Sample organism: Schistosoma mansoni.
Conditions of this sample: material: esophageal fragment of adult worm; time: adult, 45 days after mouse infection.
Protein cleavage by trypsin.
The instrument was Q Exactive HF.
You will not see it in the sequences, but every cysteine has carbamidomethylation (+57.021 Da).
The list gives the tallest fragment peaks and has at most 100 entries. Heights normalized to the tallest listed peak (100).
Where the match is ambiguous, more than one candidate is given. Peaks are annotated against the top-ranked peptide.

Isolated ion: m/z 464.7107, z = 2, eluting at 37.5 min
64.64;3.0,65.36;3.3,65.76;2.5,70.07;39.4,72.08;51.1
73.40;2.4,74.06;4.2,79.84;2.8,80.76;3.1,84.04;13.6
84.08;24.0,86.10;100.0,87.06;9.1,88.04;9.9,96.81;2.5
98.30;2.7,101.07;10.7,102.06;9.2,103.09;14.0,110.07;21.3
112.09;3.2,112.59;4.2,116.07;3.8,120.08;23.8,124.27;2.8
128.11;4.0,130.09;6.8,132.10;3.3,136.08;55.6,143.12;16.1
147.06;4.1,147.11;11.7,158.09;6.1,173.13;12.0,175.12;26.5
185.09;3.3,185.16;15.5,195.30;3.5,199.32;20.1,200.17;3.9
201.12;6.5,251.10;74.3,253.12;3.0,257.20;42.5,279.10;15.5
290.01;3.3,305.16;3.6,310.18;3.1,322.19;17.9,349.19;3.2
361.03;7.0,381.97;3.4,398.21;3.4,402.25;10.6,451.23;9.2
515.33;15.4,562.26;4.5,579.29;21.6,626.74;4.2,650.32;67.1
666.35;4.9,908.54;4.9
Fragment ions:
84.04 → immonium E-H2O
88.04 → a1
101.07 → immonium Q
102.06 → immonium E
112.09 → immonium R-NH3
120.08 → immonium F
136.08 → immonium Y
158.09 → y1-NH3
175.12 → y1
251.10 → a2
279.10 → b2
305.16 → y2-NH3
322.19 → y2
451.23 → y3
562.26 → y4-NH3
579.29 → y4
650.32 → y5
Proposed sequence: DYAQEFR
Confidence in the match: 98%
Chemical formula: C41H57N11O14 | Theoretical neutral mass: 927.4086 Da | Error: -1.9 ppm | Protein match: Golgi SNAP receptor complex member 1 (G4VTW5) | Taxon: Schistosoma mansoni | Neutral mass: 927.407 Da